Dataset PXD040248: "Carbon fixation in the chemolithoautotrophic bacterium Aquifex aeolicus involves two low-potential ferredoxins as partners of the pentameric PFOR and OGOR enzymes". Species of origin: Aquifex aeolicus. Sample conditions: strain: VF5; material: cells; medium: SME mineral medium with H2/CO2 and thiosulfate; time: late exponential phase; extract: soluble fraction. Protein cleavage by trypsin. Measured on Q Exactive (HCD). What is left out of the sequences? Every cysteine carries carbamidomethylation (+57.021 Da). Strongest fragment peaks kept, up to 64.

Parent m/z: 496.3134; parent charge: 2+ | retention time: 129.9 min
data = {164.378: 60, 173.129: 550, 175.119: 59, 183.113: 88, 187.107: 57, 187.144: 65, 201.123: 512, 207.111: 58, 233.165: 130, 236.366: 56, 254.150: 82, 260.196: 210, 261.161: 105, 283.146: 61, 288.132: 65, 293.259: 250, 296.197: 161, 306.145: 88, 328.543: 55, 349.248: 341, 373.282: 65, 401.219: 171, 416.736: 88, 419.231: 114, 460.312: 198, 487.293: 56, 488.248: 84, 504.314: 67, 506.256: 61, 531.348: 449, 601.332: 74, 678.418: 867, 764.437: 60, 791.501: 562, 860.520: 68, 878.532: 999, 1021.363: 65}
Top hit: ISIFASLLK
Est. probability: 0.99
Modified residues: none; Calculated mass: 990.6114 Da; Precursor error: +0.9 ppm; Taxon: Aquifex aeolicus
Fragment assignments: 173.129 (a2), 183.113 (b2-H2O), 201.123 (b2), 233.165 (IF-CO internal), 260.196 (y2), 261.161 (IF internal), 288.132 (FAS-H2O internal), 296.197 (b3-H2O), 306.145 (FAS internal), 373.282 (y3), 419.231 (SIFA internal), 460.312 (y4), 531.348 (y5), 601.332 (b6-H2O), 678.418 (y6), 791.501 (y7), 860.520 (y8-H2O), 878.532 (y8)